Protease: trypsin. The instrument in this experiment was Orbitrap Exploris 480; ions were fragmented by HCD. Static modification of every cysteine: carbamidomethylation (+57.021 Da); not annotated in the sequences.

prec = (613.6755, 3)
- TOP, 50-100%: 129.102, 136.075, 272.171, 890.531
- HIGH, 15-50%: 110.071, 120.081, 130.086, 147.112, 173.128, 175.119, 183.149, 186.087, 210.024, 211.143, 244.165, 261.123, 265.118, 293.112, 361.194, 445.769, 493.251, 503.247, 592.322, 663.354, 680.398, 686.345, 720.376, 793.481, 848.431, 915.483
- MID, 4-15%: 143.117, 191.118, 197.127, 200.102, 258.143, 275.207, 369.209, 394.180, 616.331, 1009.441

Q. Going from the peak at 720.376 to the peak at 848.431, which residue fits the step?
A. For a gap of 128.055, the match is glutamine (Q), with residue mass 128.059.

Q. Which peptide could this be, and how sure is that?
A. AQGHVVAGQTPLYEIKK
Reliability: 0.99

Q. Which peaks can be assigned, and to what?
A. H immonium = 110.07, y1-H2O = 129.10, y1-NH3 = 130.09, Y immonium = 136.08, y1 = 147.11, internal PL-CO = 183.15, internal QG = 186.09, b2 = 200.10, internal PL = 211.14, internal YE-CO = 265.12, y2 = 275.21, internal YE = 293.11, b4 = 394.18, y7++ = 445.77, b5 = 493.25, internal PLYE = 503.25, b6 = 592.32, internal PLYEI = 616.33, b7 = 663.35, y5 = 680.40, b8 = 720.38, y6 = 793.48, b9 = 848.43, y7 = 890.53

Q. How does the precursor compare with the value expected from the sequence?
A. The theoretical m/z is 613.6756, which gives an error of -0.2 ppm.

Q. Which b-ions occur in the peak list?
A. b2, b4, b5, b6, b7, b8 and b9.